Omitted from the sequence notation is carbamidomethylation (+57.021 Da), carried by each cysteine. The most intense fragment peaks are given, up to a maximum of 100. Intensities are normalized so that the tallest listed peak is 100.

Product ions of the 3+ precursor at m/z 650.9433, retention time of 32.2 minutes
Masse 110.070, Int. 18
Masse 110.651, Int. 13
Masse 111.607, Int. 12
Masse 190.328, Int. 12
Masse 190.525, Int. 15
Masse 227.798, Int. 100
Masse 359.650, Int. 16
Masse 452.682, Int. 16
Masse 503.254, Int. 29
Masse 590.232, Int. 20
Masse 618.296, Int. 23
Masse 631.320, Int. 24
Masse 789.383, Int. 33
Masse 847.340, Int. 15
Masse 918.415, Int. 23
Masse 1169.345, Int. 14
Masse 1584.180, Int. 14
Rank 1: AHHEDQEGEEGTQAQER
Conf.: 0.99
Other candidates: -
Formula: C76H115N27O34; Source protein: Coiled-coil and C2 domain-containing protein 2A (Cc2d2a, Q8CFW7); Residues: 219-235; Species: Mus musculus
Labelled peaks: 110.070 immonium H | 359.650 b6++ | 452.682 b8++ | 503.254 y4+ | 590.232 b5+ | 631.320 y5+ | 789.383 y7+ | 847.340 b7+ | 918.415 y8+

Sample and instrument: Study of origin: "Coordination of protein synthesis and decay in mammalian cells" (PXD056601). Taxonomy: Mus musculus. The peptides come from proteins digested with trypsin. Run on Orbitrap Exploris 480, fragmented with HCD.